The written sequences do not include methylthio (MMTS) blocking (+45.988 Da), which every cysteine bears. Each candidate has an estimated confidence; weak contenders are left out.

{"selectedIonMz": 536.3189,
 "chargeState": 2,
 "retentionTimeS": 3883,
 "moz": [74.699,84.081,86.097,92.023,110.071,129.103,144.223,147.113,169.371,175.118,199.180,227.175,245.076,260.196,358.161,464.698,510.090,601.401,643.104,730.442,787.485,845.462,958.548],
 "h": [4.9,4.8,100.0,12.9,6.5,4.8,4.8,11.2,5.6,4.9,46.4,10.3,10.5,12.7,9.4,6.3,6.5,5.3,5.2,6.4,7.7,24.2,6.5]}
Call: LLDELLDLK (prob. 0.99)
Mods: none
Molecular formula: C49H86N10O16
Cleavages seen: 6 of 8
Neutral mass: 1070.623 Da
Order not fixed by the main ion series: L5-D7
Peak labels: immonium K-NH3 at 84.081, immonium L/I at 86.097, y_1-H2O at 129.103, y_1 at 147.113, a_2 at 199.180, b_2 at 227.175, int. DE at 245.076, y_2 at 260.196, int. LDE at 358.161, y_5 at 601.401, y_6 at 730.442, y_7 at 845.462, y_8 at 958.548

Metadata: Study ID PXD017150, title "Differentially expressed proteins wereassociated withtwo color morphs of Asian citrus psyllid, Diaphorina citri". Taxon: Diaphorina citri. The proteins were cleaved with trypsin. Recorded on Q Exactive.